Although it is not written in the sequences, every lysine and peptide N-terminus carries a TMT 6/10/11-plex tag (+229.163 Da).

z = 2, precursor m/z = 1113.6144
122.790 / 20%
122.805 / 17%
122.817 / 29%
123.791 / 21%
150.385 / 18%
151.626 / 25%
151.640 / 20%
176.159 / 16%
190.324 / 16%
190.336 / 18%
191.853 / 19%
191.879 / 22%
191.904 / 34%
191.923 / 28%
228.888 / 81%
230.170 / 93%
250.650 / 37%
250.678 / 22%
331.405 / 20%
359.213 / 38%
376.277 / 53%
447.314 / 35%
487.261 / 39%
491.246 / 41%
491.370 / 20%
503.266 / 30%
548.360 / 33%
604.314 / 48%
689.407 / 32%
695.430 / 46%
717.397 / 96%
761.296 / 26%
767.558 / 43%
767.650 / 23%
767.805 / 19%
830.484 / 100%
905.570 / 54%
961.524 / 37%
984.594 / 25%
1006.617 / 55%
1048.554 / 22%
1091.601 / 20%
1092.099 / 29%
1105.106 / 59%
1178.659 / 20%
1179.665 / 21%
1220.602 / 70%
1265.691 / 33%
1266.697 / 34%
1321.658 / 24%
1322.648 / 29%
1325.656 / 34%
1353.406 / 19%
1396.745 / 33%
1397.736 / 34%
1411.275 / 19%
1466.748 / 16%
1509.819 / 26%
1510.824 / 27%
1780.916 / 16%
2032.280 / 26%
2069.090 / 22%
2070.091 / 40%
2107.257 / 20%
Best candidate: EGSTLIMSGDTPLFTAK, probability 0.99
Elemental formula: C93[13C]8H166N20[15N]2O31S; Theoretical neutral mass: 2225.2019 Da; Matched intensity: 52%; Protein: Bifunctional protein GlmU (glmU, A0AB74I9C1); Location: 94-110; Neutral mass: 2225.214 Da
Explained peaks:
122.790 / 20% n/a
122.805 / 17% n/a
122.817 / 29% n/a
123.791 / 21% n/a
150.385 / 18% n/a
151.626 / 25% n/a
151.640 / 20% n/a
176.159 / 16% n/a
190.324 / 16% n/a
190.336 / 18% n/a
191.853 / 19% n/a
191.879 / 22% n/a
191.904 / 34% n/a
191.923 / 28% n/a
228.888 / 81% n/a
230.170 / 93% whole tag
250.650 / 37% n/a
250.678 / 22% n/a
331.405 / 20% n/a
359.213 / 38% b1
376.277 / 53% y1
447.314 / 35% y2
487.261 / 39% n/a
491.246 / 41% n/a
491.370 / 20% n/a
503.266 / 30% b3
548.360 / 33% y3
604.314 / 48% b4
689.407 / 32% a5
695.430 / 46% y4
717.397 / 96% b5
761.296 / 26% n/a
767.558 / 43% n/a
767.650 / 23% n/a
767.805 / 19% n/a
830.484 / 100% b6
905.570 / 54% y6
961.524 / 37% b7
984.594 / 25% n/a
1006.617 / 55% y7
1048.554 / 22% b8
1091.601 / 20% n/a
1092.099 / 29% n/a
1105.106 / 59% p-NH3 2+
1178.659 / 20% y9
1179.665 / 21% y9 isotope
1220.602 / 70% b10
1265.691 / 33% y10
1266.697 / 34% y10 isotope
1321.658 / 24% b11
1322.648 / 29% n/a
1325.656 / 34% n/a
1353.406 / 19% n/a
1396.745 / 33% y11
1397.736 / 34% n/a
1411.275 / 19% n/a
1466.748 / 16% n/a
1509.819 / 26% y12
1510.824 / 27% y12 isotope
1780.916 / 16% n/a
2032.280 / 26% n/a
2069.090 / 22% n/a
2070.091 / 40% n/a
2107.257 / 20% n/a

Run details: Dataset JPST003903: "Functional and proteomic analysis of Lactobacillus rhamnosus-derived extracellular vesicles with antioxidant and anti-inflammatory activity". The material is from Lacticaseibacillus rhamnosus. Conditions of this sample: strain: BS-Pro-8 (KCTC 15876BP); material: bacterial vesicles (extracellular vesicles and cell-derived vesicles, pooled); method: TMT 6-plex, nano-LC C18, Orbitrap Exploris 480; tmt channels: extracellular vesicles and cell-derived vesicles. Proteolysis: trypsin. Tandem mass spectra were obtained by HCD.